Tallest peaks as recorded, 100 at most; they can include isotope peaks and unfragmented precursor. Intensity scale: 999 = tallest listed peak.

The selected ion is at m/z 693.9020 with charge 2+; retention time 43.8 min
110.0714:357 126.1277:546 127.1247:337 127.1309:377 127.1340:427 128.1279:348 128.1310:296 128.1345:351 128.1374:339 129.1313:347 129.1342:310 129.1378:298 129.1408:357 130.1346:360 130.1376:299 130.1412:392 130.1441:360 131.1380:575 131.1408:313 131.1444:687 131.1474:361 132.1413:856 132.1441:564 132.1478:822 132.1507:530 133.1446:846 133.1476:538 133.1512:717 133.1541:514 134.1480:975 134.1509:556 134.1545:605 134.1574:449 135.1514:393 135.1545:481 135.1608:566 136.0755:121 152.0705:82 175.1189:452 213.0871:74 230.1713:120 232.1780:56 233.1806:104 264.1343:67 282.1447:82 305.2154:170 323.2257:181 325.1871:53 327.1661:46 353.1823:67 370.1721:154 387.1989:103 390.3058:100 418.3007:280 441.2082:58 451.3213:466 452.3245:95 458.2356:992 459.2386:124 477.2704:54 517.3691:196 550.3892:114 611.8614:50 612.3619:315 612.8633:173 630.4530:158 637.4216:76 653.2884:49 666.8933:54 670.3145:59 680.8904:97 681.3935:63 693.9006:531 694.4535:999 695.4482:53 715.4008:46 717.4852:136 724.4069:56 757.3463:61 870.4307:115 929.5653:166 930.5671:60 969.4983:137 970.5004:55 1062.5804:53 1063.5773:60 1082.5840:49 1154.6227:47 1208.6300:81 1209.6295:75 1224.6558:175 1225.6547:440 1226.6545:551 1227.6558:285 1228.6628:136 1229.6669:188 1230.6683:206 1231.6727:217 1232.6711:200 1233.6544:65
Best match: (+304.21)-LVLSPDAPDR
Assignment confidence: 99%
Formula: C55[13C]7H104N14[15N]2O19
Precursor mass error: +4.0 ppm
Share of listed intensity explained: 75%
Protein: RNA polymerase II subunit A C-terminal domain phosphatase (CTDP1, Q9Y5B0)
Organism: Homo sapiens
Peak annotations: 458.24 y4; 134.15 reporter; 132.14 reporter; 133.14 reporter; 132.15 reporter; 133.15 reporter; 131.14 reporter; 134.15 reporter; 131.14 reporter; 135.16 reporter; 132.14 reporter; 134.15 reporter; 126.13 reporter; 133.15 reporter; 693.90 p++; 132.15 reporter; 133.15 reporter; 135.15 reporter; 175.12 y1; 134.16 reporter; 127.13 reporter; 135.15 reporter; 130.14 reporter; 127.13 reporter; 131.15 reporter; 130.14 reporter; 130.13 reporter; 129.14 reporter; 128.13 reporter; 128.13 reporter; 129.13 reporter; 128.14 reporter; 127.12 reporter; 131.14 reporter; 129.13 reporter; 130.14 reporter; 129.14 reporter; 128.13 reporter; 418.30 b1; 517.37 b2; 305.22 intact tag; 929.57 b6; 630.45 b3; 370.17 y3-NH3; 969.50 y9; 717.49 b4; 459.24 y4 isotope; 870.43 y8; 387.20 y3; 390.31 a1; 757.35 y7; 930.57 b6 isotope; 670.31 y6; 441.21 y4-NH3; 970.50 y9 isotope; 653.29 y6-NH3

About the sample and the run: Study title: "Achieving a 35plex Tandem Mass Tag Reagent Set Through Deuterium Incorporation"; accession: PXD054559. Source species: Homo sapiens. The sample: material: cells. Enzymatic digestion was performed using trypsin. For these spectra the fragmentation method was HCD.